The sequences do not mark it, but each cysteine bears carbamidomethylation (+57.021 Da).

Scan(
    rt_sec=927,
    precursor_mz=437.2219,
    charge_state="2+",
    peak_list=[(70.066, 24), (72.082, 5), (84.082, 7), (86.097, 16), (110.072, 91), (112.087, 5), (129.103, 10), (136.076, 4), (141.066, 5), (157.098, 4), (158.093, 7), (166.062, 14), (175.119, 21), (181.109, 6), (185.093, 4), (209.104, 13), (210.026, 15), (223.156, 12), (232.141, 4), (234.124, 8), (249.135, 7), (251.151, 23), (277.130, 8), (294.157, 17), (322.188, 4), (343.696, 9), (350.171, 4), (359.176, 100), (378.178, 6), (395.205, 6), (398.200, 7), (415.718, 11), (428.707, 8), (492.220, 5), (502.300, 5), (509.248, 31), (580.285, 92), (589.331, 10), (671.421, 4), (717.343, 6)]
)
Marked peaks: 86.097 [immonium L/I]; 110.072 [immonium H]; 112.087 [immonium R-NH3]; 129.103 [a1]; 136.076 [immonium Y]; 157.098 [b1]; 158.093 [y1-NH3]; 175.119 [y1]; 181.109 [int HA-CO]; 209.104 [int HA]; 232.141 [y2]; 294.157 [b2]; 359.176 [y6++]; 378.178 [y3-NH3]; 395.205 [y3]; 428.707 [prec-NH3++]; 492.220 [y4-NH3]; 509.248 [y4]; 580.285 [y5]; 717.343 [y6]
Interpretation: (carb)-LHANYGR [good]
PTMs: carbamylation on the N-terminus | Calculated mass: 872.4253 Da | Precursor mass error: +4.5 ppm | Intensity explained: 71% | Species: Candidatus Nitrospira | Order taken from the database: none

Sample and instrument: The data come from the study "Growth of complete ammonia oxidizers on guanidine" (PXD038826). Species of origin: Candidatus Nitrospira inopinata. enzyme=trypsin. The instrument in this experiment was Q Exactive HF; ions were fragmented by HCD.